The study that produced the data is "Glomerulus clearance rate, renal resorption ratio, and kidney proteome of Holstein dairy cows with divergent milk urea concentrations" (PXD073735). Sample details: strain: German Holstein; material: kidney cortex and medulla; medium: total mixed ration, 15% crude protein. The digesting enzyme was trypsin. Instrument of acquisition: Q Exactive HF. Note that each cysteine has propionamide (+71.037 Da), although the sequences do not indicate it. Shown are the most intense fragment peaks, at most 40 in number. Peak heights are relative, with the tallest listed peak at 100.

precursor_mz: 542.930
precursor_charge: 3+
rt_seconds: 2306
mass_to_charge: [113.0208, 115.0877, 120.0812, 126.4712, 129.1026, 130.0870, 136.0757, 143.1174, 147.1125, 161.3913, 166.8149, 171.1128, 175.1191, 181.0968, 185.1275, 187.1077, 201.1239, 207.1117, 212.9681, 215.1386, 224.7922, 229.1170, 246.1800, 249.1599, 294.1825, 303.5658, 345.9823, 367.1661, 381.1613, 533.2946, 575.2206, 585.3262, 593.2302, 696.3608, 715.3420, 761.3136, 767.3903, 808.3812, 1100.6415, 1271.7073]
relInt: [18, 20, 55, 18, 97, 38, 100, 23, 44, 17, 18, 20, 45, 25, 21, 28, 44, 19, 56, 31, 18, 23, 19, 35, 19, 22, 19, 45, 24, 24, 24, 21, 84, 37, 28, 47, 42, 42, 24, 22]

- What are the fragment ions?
  y(1) (147.1125), y(2) (246.1800), y(5) (533.2946), y(6) (696.3608), y(7) (767.3903), b(5) (593.2302), b(7) (761.3136), b(7)^2 (381.1613), y(1)-H2O (129.1026), y(1)-NH3 (130.0870), b(5)-H2O (575.2206), Y immonium (136.0757)

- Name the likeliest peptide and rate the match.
  EDHPNPAVAYASEVK
Confidence: near certain, 99%

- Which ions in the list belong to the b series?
  b5 and b7.

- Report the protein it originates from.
  5-phosphohydroxy-L-lysine phospho-lyase (PHYKPL, A0AAA9T285), residues 180 to 194.

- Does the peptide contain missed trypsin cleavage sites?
  No, none.